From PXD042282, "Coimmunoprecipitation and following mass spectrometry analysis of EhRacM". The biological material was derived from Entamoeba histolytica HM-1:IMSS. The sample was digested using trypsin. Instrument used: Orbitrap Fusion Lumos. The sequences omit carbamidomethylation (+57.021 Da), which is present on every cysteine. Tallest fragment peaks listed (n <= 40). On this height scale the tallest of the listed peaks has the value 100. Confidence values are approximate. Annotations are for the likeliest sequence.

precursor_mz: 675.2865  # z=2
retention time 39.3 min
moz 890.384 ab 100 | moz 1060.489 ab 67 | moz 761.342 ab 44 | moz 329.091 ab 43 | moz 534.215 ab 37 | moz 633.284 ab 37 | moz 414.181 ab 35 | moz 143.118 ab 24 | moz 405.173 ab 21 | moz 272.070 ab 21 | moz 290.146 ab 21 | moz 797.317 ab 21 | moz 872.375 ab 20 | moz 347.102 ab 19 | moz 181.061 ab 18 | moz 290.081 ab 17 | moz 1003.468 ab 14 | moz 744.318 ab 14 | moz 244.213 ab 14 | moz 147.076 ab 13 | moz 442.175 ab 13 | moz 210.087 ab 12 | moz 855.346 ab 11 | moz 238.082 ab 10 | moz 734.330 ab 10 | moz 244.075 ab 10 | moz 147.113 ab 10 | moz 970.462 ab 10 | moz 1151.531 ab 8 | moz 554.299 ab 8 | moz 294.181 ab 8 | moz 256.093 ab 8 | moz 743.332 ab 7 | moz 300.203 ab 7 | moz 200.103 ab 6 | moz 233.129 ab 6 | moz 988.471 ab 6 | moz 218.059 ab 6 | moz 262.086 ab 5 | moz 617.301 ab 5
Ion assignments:
290.146,y2 +RD
405.173,y3 +D
534.215,y4 +E
633.284,y5 +V
761.342,y6 +Q
890.384,y7 +E
1003.468,y8 +I
1060.489,y9 +G
290.081,b2 +EC
347.102,b3 +G
743.332,y6-H2O
744.318,y6-NH3
872.375,y7-H2O
272.070,b2-H2O
329.091,b3-H2O
442.175,b4-H2O
262.086,a2
218.059,internal CG
Proposed sequence: ECGIEQVEDRD
Reliability: 99%
Mods: only the fixed ones; Elemental formula: C52H84N16O24S; Precursor mass error: +1.4 ppm; Explained intensity: 66%; Observed mass: 1348.558 Da; Order taken from the database: E1-C2, R10-D11